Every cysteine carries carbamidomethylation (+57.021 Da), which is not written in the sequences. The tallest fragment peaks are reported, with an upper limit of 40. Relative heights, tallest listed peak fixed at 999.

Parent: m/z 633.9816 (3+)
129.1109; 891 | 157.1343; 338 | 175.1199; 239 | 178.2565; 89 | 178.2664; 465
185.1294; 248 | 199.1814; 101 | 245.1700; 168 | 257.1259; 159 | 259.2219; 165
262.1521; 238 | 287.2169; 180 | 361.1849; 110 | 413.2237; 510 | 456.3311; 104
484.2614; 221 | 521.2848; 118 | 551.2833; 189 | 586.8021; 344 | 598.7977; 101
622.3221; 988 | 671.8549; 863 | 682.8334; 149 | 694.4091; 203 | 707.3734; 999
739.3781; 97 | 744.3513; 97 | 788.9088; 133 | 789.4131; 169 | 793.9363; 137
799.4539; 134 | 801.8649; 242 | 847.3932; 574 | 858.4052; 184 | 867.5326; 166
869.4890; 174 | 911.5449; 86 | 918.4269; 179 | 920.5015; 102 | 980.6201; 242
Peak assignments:
y1 +R	175.1199
y2 +S	262.1521
y9	847.3932
y10 +A	918.4269
y15++	744.3513
y16++ +D	801.8649
y17++ +I	858.4052
b2 +AL	185.1294
a2	157.1343
Proposed sequence: ALIDMISTHAPGTGASDSR
Assignment confidence: fairly high
Mods: none | Calculated mass: 1898.9156 Da | Backbone bonds with an ion: 7 of 18 | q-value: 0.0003 | Source protein: Pilus assembly protein (RHE_PE00311, Q2K0V2) | Stretches of unproven order: A1-L2, M5-H9, P11-D17

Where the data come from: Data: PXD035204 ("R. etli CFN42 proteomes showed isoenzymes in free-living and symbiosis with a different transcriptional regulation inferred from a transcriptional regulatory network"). Organism: Rhizobium etli CFN 42. Sample details: strain: CFN42; material: bacteroids from root nodules; setting: symbiosis with Phaseolus vulgaris; time: 18 days post-inoculation. Proteolytic enzyme: trypsin. The instrument was LTQ, and the fragmentation method was HCD.